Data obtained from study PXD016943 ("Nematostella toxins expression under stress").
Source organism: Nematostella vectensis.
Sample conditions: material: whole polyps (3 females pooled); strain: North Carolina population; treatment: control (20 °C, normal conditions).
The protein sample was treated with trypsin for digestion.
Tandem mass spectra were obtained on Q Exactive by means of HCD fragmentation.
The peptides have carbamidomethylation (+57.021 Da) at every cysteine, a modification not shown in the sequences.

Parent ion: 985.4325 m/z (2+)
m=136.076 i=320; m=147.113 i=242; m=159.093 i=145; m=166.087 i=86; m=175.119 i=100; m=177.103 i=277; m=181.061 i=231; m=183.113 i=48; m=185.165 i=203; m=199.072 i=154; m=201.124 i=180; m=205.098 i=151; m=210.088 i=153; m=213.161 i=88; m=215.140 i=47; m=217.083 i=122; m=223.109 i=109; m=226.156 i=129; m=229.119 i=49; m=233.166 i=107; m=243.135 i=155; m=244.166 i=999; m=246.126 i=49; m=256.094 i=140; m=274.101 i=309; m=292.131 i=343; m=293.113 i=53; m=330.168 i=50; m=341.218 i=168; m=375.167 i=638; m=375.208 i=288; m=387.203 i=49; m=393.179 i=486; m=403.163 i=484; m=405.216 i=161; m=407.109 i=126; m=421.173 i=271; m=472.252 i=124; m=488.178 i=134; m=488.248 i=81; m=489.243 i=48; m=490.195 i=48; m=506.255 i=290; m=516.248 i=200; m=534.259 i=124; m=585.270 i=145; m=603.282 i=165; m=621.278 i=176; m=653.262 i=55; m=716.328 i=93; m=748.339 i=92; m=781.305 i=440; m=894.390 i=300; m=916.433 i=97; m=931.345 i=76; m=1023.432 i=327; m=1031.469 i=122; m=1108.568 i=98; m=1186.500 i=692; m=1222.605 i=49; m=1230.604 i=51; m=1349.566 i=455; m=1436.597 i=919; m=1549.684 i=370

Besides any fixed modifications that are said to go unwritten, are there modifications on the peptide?
No modifications to list.

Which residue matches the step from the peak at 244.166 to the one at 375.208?
The residue matching the gap of 131.042 is methionine (M), residue mass 131.040.

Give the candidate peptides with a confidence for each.
ESGFLSYYEICDMMPK
Confidence: 99%

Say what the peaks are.
136.076 = immonium Y | 147.113 = y1 | 177.103 = int GF-CO | 183.113 = int LS-H2O | 199.072 = b2-H2O | 201.124 = int LS | 205.098 = int GF | 215.140 = int EI-CO | 217.083 = b2 | 226.156 = y2-H2O | 243.135 = int EI | 244.166 = y2 | 256.094 = b3-H2O | 274.101 = b3 | 292.131 = int SGF | 293.113 = int YE | 375.208 = y3 | 393.179 = a4 | 403.163 = b4-H2O | 405.216 = int SGFL | 407.109 = int CDM | 421.173 = b4 | 506.255 = y4 | 516.248 = b5-H2O | 534.259 = b5 | 603.282 = b6-H2O | 781.305 = y6 | 894.390 = y7 | 1023.432 = y8 | 1186.500 = y9 | 1349.566 = b11 | 1436.597 = y11 | 1549.684 = y12

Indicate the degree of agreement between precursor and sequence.
The calculated value is m/z 985.4227, and the resulting error is +10.0 ppm.

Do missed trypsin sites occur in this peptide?
None were missed.

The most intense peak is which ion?
What appears at m/z 244.166 is y2, namely the last 2 residues (PK), charge 1+.

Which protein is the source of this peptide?
GH18 domain-containing protein (NEMVEDRAFT_v1g177213, A7RFM3), residues 293 to 308.